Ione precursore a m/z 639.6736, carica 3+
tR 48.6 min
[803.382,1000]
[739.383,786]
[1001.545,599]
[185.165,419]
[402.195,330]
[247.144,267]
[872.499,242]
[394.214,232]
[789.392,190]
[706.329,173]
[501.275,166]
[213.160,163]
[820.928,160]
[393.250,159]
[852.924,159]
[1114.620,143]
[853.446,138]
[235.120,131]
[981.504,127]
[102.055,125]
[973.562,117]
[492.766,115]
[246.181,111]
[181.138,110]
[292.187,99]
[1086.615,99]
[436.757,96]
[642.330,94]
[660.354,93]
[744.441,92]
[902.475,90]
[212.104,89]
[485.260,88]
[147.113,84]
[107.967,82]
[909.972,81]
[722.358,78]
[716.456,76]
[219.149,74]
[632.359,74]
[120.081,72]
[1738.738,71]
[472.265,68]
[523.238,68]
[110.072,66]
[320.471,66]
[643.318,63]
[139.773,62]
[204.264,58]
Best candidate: VLSR(+6.02)PNAQELPSM(+15.99)YQR(+6.02) (0.99)
PTMs: a heavy SILAC label on R4, oxidation on M13 and a heavy SILAC label on R16 | Monoisotopic mass: 1915.9977 Da | Precursor error: +0.7 ppm | Matched intensity: 65% | Taxon: Homo sapiens | Precursor neutral mass: 1915.999 Da | Stretches of unproven order: V1-L2, S3-A7, S12-M13, Y14-Q15
What each peak is:
ion	m/z
imm. E	102.055
y1	181.138
a2	185.165
PN internal	212.104
b2	213.160
y6 2+	402.195
b8 2+	436.757
y3	472.265
b9-NH3 2+	492.766
b9 2+	501.275
y5-CH4SO	642.330
y5	706.329
y6-CH4SO	739.383
b7	744.441
y6	803.382
y14-CH4SO 2+	820.928
y14 2+	852.924
b8	872.499
y8-CH4SO	981.504
b9	1001.545
b10	1114.620

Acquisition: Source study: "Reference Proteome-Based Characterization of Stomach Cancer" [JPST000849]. Derived from Homo sapiens. Sample details: strain: SNU-1; material: cells; health: stomach cancer; fraction: fraction 7. Digest: trypsin. Mass spectrometer: Q Exactive. Fragmentation method: HCD.